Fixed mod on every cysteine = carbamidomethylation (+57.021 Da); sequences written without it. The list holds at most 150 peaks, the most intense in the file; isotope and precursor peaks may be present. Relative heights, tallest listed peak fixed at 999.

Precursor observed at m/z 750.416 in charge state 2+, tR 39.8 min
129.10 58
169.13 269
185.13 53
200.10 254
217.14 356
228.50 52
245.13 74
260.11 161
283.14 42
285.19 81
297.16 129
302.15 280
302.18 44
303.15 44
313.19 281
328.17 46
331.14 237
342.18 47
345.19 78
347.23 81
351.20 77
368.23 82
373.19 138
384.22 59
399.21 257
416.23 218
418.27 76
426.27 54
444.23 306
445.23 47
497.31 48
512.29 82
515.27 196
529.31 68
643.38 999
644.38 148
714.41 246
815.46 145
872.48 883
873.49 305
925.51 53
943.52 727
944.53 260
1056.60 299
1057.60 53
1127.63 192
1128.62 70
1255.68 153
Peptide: LMGAALAGTAPGAASLK
Conf.: 0.99
Close rivals: none
Mods: none
Chemical formula: C65H114N18O20S
Calculated mass: 1498.8177 Da
Bond coverage: 11 of 16
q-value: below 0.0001
From protein: Uncharacterized protein (CCNA_03102, A0A0H3CCD8)
Protein's organism: Caulobacter vibrioides
Observed mass: 1498.817 Da
Peak assignments: {"129.10": "y1-H2O", "185.13": "internal AL", "200.10": "internal GAA", "217.14": "a2", "245.13": "b2", "260.11": "internal MGA", "297.16": "internal APGA", "302.15": "b3", "313.19": "internal GAAL", "331.14": "internal MGAA", "345.19": "a4", "347.23": "y3", "373.19": "b4", "416.23": "a5", "418.27": "y4", "444.23": "b5", "445.23": "b5 13C", "643.38": "y7", "644.38": "y7 13C", "714.41": "y8", "815.46": "y9", "872.48": "y10", "873.49": "y10 13C", "925.51": "y11-H2O", "943.52": "y11", "1056.60": "y12", "1057.60": "y12 13C", "1127.63": "y13", "1255.68": "y15"}

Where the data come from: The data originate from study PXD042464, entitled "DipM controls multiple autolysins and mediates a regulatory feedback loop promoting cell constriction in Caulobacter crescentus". Sample: Caulobacter vibrioides. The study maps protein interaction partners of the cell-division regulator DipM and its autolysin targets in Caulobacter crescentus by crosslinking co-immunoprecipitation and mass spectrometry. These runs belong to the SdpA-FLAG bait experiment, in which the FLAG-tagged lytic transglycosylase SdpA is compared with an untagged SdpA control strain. Sample conditions: strain: NA1000 derivative; material: cells; extract: anti-FLAG co-immunoprecipitation after formaldehyde crosslinking. Proteolysis was carried out with trypsin. Note that the data were acquired on Q Exactive Plus with HCD fragmentation.